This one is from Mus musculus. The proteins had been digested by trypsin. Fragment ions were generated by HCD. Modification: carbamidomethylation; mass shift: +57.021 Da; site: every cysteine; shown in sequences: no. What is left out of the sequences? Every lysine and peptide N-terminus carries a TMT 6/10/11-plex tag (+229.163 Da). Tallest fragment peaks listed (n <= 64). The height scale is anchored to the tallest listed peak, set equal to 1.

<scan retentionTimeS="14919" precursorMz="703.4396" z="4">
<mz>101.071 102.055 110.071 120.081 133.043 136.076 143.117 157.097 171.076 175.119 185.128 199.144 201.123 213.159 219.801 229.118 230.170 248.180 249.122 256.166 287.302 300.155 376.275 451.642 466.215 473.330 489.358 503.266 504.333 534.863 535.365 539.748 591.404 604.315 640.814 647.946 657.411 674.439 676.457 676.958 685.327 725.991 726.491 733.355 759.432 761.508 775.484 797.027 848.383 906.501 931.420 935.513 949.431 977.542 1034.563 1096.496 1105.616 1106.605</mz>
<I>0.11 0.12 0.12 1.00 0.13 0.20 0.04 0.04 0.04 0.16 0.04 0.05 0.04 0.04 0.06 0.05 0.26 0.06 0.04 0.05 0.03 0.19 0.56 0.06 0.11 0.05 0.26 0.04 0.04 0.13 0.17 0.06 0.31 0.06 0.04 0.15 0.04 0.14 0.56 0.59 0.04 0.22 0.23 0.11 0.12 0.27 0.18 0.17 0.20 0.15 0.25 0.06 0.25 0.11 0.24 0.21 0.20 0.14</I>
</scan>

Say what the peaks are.
| m/z | ion |
|---|---|
| 175.12 | y1 +R |
| 759.43 | y6 |
| 906.50 | y7 +F |
| 977.54 | y8 +A |
| 1034.56 | y9 +G |
| 534.86 | b6++ |
| 591.40 | b7++ +I |
| 647.95 | b8++ +I |
| 676.46 | b9++ +G |
| 725.99 | b10++ +V |
| 761.51 | b11++ +A |
| 797.03 | b12++ +A |
| 157.10 | GV internal |
| 185.13 | AI internal |
| 249.12 | FT internal |
| 256.17 | AAI internal |
| 101.07 | imm Q |
| 102.06 | imm E |
| 120.08 | imm F |
| 230.17 | cleaved tag |
| 535.37 | b6++ M+1 |
| 676.96 | b9++ M+1 |
| 726.49 | b10++ M+1 |

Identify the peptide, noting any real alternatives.
LVKPTAIIGVAAIAGAFTEQILR, 99%

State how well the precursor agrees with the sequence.
Taking 703.4373 as the calculated m/z, the error equals +3.3 ppm.